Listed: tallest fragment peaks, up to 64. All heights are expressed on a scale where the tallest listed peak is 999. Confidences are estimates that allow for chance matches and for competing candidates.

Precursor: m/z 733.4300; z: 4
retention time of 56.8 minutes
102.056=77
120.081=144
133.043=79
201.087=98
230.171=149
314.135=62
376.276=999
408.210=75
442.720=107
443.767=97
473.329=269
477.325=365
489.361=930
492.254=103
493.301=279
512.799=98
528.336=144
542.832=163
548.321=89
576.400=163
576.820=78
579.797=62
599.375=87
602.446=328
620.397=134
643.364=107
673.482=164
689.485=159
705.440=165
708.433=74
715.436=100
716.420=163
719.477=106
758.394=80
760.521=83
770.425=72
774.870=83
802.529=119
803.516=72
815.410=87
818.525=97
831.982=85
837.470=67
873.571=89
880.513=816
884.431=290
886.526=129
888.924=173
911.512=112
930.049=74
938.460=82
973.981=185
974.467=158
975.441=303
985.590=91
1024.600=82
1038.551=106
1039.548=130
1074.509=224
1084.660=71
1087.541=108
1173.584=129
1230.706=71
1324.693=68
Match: (tmt)-LNTSIQVVLLSATMPTDVLEVTK(tmt)
Assignment confidence: 0.90
Modified residues: a TMT 6/10/11-plex tag on the N-terminus and a TMT 6/10/11-plex tag on K23; Molecular formula: C125[13C]8H230N28[15N]2O40S; Mass error: +3.2 ppm; Intensity explained: 23%; Bond coverage: 9 of 22; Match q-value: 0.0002; Observed mass: 2929.691 Da; Order taken from the database: L1-Q6, L9-M14, P15-V18
Identified fragments:
102.056=77 [E immonium]
120.081=144 [?]
133.043=79 [?]
201.087=98 [?]
230.171=149 [whole tag]
314.135=62 [internal PTD]
376.276=999 [y1+]
408.210=75 [?]
442.720=107 [?]
443.767=97 [?]
473.329=269 [?]
477.325=365 [y2+]
489.361=930 [?]
492.254=103 [?]
493.301=279 [?]
512.799=98 [?]
528.336=144 [?]
542.832=163 [?]
548.321=89 [?]
576.400=163 [y3+]
576.820=78 [?]
579.797=62 [?]
599.375=87 [?]
602.446=328 [?]
620.397=134 [?]
643.364=107 [?]
673.482=164 [?]
689.485=159 [?]
705.440=165 [y4+]
708.433=74 [?]
715.436=100 [?]
716.420=163 [?]
719.477=106 [?]
758.394=80 [?]
760.521=83 [?]
770.425=72 [?]
774.870=83 [?]
802.529=119 [?]
803.516=72 [?]
815.410=87 [?]
818.525=97 [y5+]
831.982=85 [?]
837.470=67 [?]
873.571=89 [?]
880.513=816 [?]
884.431=290 [?]
886.526=129 [b6+]
888.924=173 [?]
911.512=112 [?]
930.049=74 [?]
938.460=82 [?]
973.981=185 [?]
974.467=158 [?]
975.441=303 [?]
985.590=91 [b7+]
1024.600=82 [?]
1038.551=106 [?]
1039.548=130 [?]
1074.509=224 [?]
1084.660=71 [b8+]
1087.541=108 [?]
1173.584=129 [?]
1230.706=71 [y9+]
1324.693=68 [?]

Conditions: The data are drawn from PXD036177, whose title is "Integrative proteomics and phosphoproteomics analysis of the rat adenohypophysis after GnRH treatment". This one is from Rattus norvegicus. Conditions of this sample: material: adenohypophysis; multiplexed conditions: negative control and GnRH (gonadorelin) treated. The digesting enzyme was trypsin. Acquisition details: instrument Q Exactive HF, fragmentation HCD.